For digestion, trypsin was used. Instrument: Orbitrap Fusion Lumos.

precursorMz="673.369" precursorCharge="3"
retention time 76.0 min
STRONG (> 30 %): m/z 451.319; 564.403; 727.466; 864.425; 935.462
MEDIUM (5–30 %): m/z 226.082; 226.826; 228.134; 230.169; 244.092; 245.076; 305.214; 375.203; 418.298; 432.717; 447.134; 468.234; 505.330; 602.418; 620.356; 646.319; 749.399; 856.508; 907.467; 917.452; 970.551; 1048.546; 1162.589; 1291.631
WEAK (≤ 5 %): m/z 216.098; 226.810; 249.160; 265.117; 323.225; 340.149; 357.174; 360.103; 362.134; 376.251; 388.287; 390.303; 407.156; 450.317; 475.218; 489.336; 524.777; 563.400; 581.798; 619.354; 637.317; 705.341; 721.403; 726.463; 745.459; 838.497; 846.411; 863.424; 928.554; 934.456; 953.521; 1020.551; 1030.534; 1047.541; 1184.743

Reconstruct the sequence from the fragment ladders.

At charge 3+, a precursor m/z of 673.369 gives a neutral mass of 2017.085 Da.

y ions, from the C-terminus, starting at water plus a proton (19.018):
y1 451.319: +432.301 = K(+304.21)
y2 564.403: +113.084 = L/I
y3 727.466: +163.063 = Y
y4 856.508: +129.042 = E
y5 970.551: +114.043 = N
How far from the last y ion to MH+? 1047.54 = a gap, left open

With a proton (1.007) as the starting point, the b ladder from the N-terminus reads:
b1 418.298: +417.291 = L/I with the terminal +304.21
b2 505.330: +87.032 = S
b3 620.356: +115.026 = D
b4 749.399: +129.043 = E
b5 864.425: +115.026 = D
b6 935.462: +71.037 = A
b7 1048.546: +113.084 = L/I
b8 1162.589: +114.043 = N
b9 1291.631: +129.042 = E
Going from the last b ion to the whole peptide (MH+ minus water): 708.45 = a gap, left open

Sequence matched: (tmtpro)-ISDEDALNEYLK(tmtpro) (theoretical mass 2017.086 Da). These steps cannot tell L from I.

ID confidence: near certain
Peak labels: 451.319 = y1, 564.403 = y2, 727.466 = y3, 856.508 = y4, 970.551 = y5, 418.298 = b1, 505.330 = b2, 620.356 = b3, 749.399 = b4, 864.425 = b5, 935.462 = b6, 1048.546 = b7, 1162.589 = b8, 1291.631 = b9, 838.497 = y4-H2O, 953.521 = y5-NH3, 846.411 = b5-H2O, 917.452 = b6-H2O, 1030.534 = b7-H2O, 390.303 = a1, 721.403 = a4, 907.467 = a6, 1020.551 = a7, 216.098 = int. NE-CO, 226.082 = int. NE-H2O, 228.134 = int. LN, 244.092 = int. NE, 245.076 = int. DE, 357.174 = int. LNE, 360.103 = int. DED, 407.156 = int. NEY, 447.134 = int. SDED, 305.214 = tag ion